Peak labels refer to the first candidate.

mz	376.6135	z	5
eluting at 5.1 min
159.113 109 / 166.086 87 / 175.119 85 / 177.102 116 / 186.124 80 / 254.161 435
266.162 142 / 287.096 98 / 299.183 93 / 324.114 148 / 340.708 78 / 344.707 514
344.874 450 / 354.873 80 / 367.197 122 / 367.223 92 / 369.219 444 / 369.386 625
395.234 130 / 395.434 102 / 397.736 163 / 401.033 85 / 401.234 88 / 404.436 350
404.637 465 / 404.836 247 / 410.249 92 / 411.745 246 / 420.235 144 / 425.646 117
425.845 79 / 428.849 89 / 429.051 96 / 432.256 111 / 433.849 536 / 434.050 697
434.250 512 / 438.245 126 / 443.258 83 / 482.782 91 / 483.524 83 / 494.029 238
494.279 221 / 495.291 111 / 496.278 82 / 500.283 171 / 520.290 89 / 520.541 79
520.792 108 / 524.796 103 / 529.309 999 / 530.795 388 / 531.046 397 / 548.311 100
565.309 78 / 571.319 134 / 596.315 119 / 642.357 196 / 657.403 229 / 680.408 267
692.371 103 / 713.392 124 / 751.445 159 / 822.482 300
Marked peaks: 367.197 -> y3 | 495.291 -> y4 | 680.408 -> y6 | 340.708 -> y6^2+ | 751.445 -> y7 | 822.482 -> y8 | 411.745 -> y8^2+ | 548.311 -> y11^2+ | 500.283 -> b6 | 571.319 -> b7 | 642.357 -> b8 | 713.392 -> b9 | 496.278 -> y10-NH3^2+
Proposed sequence: VKGGSAAAAASSVAAGKKGYK
P(correct): 0.99
Chemical formula: C81H139N25O26 | Calculated monoisotopic mass: 1878.0323 Da | Precursor mass error: -0.6 ppm | Matched intensity: 16% | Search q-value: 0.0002 | Observed mass: 1878.031 Da | Stretches of unproven order: V1-A6, S11-V13, G16-K17, G19-K21
Apparently also in the isolation window: RPPSTGIHKPGSLR/4 at m/z 376.47, with 175.119 -> y1 | 254.161 -> b2 | 432.256 -> y4 | 438.245 -> b4 | 529.309 -> y5 | 596.315 -> b6 | 657.403 -> y6

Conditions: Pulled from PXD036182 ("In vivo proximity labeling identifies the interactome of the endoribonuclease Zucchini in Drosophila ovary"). Organism: Drosophila melanogaster. Recorded for this sample: material: ovary; extract: streptavidin-enriched biotinylated peptides. Proteolytic enzyme: trypsin. Instrument: Orbitrap Eclipse, HCD.